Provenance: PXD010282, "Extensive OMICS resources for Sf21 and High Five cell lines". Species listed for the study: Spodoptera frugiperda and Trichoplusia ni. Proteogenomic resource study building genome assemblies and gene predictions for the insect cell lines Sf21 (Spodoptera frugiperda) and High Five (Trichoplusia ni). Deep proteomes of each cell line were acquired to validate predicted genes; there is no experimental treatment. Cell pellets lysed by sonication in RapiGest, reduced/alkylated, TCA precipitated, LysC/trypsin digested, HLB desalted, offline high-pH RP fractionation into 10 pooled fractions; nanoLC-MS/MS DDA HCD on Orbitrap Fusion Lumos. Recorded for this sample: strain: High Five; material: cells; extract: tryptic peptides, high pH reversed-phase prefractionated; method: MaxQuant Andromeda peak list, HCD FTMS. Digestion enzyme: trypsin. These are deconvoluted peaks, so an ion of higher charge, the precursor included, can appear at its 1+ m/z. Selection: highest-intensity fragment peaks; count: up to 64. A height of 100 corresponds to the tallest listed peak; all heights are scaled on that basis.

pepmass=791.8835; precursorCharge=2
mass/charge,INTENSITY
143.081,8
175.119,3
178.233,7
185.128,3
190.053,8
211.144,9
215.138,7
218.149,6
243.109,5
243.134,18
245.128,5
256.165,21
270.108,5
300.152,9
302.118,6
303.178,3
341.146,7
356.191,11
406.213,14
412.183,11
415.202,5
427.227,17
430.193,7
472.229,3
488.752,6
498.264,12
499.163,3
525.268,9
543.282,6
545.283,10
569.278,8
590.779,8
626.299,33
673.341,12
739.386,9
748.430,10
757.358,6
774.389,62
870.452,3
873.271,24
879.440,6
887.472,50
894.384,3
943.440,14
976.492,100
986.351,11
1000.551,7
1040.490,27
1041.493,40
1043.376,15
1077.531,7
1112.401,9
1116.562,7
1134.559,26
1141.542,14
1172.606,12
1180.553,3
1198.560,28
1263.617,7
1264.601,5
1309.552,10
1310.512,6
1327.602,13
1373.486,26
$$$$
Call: AALEGTPGM(ox)IGYGMAK (confidence 99%)
Chemical formula: C68H111N17O22S2
Cleavages seen: 11 of 15
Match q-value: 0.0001
Order not shown by the fragments: G8-M9, G13-M14, A15-K16
Identified fragments: y2 +AK 218.149, y4 +GM 406.213, y5 +Y 569.278, y6 +G 626.299, y7 +I 739.386, y9 +GM(ox) 943.440, y9++ 472.229, y10 +P 1040.490, y11 +T 1141.542, y12 +G 1198.560, y13 +E 1327.602, b2 +AA 143.081, b3 +L 256.165, b6 +EGT 543.282, y9-CH4SO 879.440, y10-CH4SO 976.492, y12-CH4SO 1134.559, y12-H2O 1180.553, y12-H2O++ 590.779, b6-H2O 525.268, int. PGM(ox) 302.118, int. PGM(ox)I 415.202